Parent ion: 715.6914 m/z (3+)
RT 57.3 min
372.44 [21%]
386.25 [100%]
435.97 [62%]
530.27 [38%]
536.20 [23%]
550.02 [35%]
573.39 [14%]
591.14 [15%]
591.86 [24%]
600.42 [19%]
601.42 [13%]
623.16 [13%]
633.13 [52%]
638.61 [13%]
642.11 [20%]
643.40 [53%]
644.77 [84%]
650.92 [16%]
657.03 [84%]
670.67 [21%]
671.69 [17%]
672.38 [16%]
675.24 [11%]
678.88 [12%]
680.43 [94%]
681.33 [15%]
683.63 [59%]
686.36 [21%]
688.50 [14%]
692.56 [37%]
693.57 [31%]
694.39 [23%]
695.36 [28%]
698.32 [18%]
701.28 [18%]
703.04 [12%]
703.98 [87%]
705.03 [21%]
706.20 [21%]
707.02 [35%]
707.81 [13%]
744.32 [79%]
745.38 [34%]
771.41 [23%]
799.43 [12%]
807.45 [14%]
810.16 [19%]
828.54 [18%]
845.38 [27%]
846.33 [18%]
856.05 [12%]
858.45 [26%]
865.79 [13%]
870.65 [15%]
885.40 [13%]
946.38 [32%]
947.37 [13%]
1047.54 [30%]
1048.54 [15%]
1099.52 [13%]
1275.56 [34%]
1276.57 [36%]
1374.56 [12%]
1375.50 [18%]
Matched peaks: 744.32: y5, 845.38: y6 +T, 946.38: y7 +T, 1047.54: y8 +T, 1275.56: y9 +C(+125.05), 1374.56: y10 +V, 530.27: b2 +(+229.16)-YH, 643.40: b3 +I, 771.41: b4 +Q, 386.25: b4++, 435.97: b5++ +V, 550.02: b6++ +C(+125.05), 600.42: b7++ +T, 650.92: b8++ +T, 701.28: b9++ +T, 692.56: b9-H2O++, 745.38: y5 isotope, 846.33: y6 isotope, 947.37: y7 isotope, 1048.54: y8 isotope
Rank 1: (+229.16)-YHIQVC(+125.05)TTTPC(+125.05)MLR (high)
Modified residues: a TMT 6/10/11-plex tag on the N-terminus, N-ethylmaleimide on C6 and N-ethylmaleimide on C11; Molecular formula: C91[13C]4H150N23[15N]O26S3; Precursor error: +4.8 ppm; Share of listed intensity explained: 37%; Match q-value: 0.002; Source protein: NADH dehydrogenase [ubiquinone] flavoprotein 2, mitochondrial (Ndufv2, Q9D6J6); Residues: 129-142; Protein's organism: Mus musculus; Order not fixed by the main ion series: Y1-H2, P10-R14

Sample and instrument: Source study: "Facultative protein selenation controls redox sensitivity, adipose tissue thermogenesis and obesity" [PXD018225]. Biological source: Mus musculus. The proteins had been digested by trypsin. Instrument and fragmentation method: LTQ Orbitrap Velos, CID. Fragments were measured at unit resolution, so match them within 0.5 m/z.